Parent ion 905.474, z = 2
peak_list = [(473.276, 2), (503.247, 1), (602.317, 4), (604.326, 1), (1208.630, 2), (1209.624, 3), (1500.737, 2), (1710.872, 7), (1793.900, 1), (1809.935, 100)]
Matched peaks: precursor (1809.935) | y13 (1710.872) | b5 (602.317) | b12 (1500.737) | y9 (1208.630) | b4 (473.276)
Top hit: VPIYEPLEMDK(+86.04)VYK
Confidence: 0.35
Neutral mass: 1808.933 Da

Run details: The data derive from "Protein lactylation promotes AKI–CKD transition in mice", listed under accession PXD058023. Taxonomy: Mus musculus. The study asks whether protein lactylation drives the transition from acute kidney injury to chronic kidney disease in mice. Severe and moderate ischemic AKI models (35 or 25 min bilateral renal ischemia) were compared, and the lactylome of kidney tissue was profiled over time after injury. Sample details: material: kidney. Digestion was done with trypsin. Run on timsTOF Pro. These are deconvoluted peaks, so an ion of higher charge, the precursor included, can appear at its 1+ m/z.